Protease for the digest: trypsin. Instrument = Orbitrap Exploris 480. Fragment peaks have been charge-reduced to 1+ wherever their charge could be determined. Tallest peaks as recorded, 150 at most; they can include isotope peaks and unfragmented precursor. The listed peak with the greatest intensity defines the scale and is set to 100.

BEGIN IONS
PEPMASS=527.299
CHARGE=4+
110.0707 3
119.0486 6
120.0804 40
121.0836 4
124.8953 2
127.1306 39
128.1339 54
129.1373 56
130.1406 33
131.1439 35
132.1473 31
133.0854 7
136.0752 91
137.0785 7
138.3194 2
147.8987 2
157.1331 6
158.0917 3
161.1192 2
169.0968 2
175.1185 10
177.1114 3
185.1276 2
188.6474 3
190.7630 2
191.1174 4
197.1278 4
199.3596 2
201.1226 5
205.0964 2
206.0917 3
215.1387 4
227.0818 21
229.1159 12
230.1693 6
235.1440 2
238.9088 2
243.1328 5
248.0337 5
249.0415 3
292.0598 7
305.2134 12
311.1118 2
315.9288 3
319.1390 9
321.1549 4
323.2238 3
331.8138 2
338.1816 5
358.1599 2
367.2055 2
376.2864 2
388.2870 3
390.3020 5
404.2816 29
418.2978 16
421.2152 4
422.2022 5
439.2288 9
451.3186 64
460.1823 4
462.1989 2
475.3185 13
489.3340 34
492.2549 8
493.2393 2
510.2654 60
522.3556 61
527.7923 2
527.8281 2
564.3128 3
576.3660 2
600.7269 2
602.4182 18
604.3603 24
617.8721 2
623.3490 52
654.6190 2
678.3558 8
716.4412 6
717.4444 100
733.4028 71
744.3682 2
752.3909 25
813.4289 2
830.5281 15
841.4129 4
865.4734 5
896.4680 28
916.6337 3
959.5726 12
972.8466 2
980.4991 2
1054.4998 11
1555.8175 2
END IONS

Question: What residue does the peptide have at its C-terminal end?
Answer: K = lysine.

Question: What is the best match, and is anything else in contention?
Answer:
  [+304.2071]-VAEEYVSAFGNLAK[+304.2071], very high, 99%

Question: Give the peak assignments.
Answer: immonium F 120.0804; immonium F 13C 121.0836; reporter ion 127.1306; reporter ion 128.1339; reporter ion 129.1373; reporter ion 130.1406; reporter ion 131.1439; reporter ion 132.1473; immonium Y 136.0752; immonium Y 13C 137.0785; int(LA-CO) 157.1331; int(LA) 185.1276; int(FG) 205.0964; whole tag 305.2134; int(FGN) 319.1390; a1 376.2864; b1 404.2816; y1 451.3186; b2 475.3185; y2 522.3556; a3 576.3660; b3 604.3603; b4 733.4028; b5 896.4680

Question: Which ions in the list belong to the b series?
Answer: b1, b2, b3, b4 and b5.

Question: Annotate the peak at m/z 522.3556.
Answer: The peak at m/z 522.3556 belongs to y2, i.e. the last 2 residues (AK), charge 1+.

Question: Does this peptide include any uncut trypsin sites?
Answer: No site was missed.

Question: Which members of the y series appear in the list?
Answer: y1 and y2.